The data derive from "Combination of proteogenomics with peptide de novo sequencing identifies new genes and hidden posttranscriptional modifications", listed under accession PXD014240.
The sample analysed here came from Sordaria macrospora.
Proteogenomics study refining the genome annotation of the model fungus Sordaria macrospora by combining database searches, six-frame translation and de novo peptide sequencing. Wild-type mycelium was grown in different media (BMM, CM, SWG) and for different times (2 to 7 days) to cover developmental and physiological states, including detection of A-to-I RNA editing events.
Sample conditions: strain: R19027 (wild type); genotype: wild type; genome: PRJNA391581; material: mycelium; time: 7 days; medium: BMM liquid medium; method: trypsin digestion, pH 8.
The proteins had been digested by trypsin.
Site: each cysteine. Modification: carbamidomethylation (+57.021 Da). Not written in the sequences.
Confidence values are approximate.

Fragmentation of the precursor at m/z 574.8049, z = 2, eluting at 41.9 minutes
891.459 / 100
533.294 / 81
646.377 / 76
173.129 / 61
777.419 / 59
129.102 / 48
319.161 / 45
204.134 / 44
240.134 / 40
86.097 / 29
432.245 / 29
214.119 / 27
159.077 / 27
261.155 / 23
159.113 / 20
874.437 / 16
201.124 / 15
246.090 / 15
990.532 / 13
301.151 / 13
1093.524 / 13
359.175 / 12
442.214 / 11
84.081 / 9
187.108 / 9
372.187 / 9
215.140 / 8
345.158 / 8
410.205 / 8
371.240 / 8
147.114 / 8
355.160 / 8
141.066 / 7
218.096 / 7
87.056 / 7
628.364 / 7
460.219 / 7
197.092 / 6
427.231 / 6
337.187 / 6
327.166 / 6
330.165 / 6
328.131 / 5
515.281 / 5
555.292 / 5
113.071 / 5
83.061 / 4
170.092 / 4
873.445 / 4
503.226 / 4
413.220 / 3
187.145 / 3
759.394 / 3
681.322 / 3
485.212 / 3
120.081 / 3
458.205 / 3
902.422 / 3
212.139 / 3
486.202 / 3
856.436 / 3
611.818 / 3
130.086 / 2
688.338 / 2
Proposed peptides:
#1 ASVNMLTIDGK - very high, 99%
Modifications: none
Theoretical neutral mass: 1147.5907 Da
Mass error: +3.9 ppm
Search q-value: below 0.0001
From protein: Rhamnogalacturonase A/B/Epimerase-like pectate lyase domain-containing protein (SMACR_09511, A0A8S8ZC93)
Order taken from the database: A1-S2
Interpreted peaks: 84.08: immonium K-NH3 | 86.10: immonium L/I | 87.06: immonium N | 129.10: y1-H2O | 130.09: y1-NH3 | 141.07: b2-H2O | 147.11: y1 | 159.08: b2 | 187.11: y2-NH3 | 187.15: LT-CO internal | 204.13: y2 | 214.12: VN internal | 215.14: LT internal | 218.10: NM-CO internal | 240.13: b3-H2O | 246.09: NM internal | 301.15: y3-H2O | 319.16: y3 | 330.17: TID internal | 345.16: VNM internal | 355.16: b4-NH3 | 359.18: NML internal | 372.19: b4 | 432.25: y4 | 486.20: b5-NH3 | 503.23: b5 | 515.28: y5-H2O | 533.29: y5 | 628.36: y6-H2O | 646.38: y6 | 777.42: y7 | 873.45: y8-H2O | 874.44: y8-NH3 | 891.46: y8 | 990.53: y9